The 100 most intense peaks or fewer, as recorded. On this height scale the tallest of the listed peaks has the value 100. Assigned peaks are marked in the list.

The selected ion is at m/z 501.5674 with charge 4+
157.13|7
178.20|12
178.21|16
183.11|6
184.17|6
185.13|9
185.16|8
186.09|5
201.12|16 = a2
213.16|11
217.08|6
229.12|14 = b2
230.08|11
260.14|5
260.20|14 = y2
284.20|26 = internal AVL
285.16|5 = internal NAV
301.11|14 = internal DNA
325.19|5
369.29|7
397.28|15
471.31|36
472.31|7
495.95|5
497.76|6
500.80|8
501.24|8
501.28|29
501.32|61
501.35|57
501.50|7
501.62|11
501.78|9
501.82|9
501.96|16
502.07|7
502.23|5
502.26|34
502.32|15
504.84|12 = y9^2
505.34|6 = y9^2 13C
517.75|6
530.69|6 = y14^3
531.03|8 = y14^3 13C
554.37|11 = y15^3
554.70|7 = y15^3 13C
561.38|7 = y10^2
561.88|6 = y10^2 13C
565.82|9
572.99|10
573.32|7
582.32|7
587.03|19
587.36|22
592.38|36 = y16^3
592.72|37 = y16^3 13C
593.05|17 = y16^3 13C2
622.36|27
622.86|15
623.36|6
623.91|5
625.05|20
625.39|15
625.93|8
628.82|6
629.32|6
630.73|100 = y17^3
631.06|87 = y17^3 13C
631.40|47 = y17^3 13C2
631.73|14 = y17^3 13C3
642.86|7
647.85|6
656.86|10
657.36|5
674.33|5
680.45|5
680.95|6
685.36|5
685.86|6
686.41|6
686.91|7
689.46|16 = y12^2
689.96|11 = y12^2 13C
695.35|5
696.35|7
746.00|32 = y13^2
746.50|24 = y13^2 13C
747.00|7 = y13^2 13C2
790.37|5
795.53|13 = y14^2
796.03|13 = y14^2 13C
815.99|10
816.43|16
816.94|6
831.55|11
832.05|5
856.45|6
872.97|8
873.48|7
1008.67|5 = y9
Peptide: IDNAVLQKIPRAPAKKKL, near certain
PTMs: none; Formula: C91H163N27O23; Backbone bonds with an ion: 9 of 17; Precursor neutral mass: 2002.240 Da; Residues the ladder does not order: Q7-K8, P10-K16, K17-L18

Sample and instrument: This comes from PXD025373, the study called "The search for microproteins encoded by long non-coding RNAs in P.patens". Sample source (organism): Physcomitrium patens. Conditions of this sample: material: gametophore; extract: endogenous peptides. The peptides were analyzed without enzymatic digestion. The instrument was Q Exactive HF, and the fragmentation method was HCD.